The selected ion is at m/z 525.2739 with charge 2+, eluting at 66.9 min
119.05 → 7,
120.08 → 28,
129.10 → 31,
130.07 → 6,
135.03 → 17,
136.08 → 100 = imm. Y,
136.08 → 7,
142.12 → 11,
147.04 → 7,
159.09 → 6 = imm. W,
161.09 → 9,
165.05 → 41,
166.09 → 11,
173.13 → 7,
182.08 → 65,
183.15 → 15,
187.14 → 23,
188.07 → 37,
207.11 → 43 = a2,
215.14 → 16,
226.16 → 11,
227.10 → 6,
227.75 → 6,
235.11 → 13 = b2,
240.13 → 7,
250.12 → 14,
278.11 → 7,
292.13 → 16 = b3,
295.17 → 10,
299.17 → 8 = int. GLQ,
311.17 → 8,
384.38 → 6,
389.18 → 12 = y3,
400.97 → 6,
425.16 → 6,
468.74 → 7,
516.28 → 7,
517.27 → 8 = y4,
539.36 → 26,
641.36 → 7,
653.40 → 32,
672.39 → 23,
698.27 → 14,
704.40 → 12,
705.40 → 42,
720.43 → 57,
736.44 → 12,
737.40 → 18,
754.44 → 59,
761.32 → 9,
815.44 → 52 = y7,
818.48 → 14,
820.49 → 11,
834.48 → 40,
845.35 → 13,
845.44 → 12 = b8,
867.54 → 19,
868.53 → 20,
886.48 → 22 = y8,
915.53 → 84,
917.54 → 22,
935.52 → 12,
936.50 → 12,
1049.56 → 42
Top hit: YAGLQKPSW - secure, 99%
Modifications: none; Elemental formula: C50H72N12O13; Mass error: -0.9 ppm; Backbone bonds with an ion: 6 of 8; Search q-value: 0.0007; From protein: Translocator protein (TSPO, P30536); Position in protein: 34-42; Measured neutral mass: 1048.533 Da

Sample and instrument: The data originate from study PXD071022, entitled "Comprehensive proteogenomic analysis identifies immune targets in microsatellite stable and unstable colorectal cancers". The sample was sourced from Homo sapiens. The sample: material: primary tumor tissue (colon); clinical group: colorectal adenocarcinoma; extract: HLA class I peptides (W6/32 immunoprecipitation). Proteolytic digestion was not part of the sample preparation. Instrument for these spectra: Orbitrap Ascend.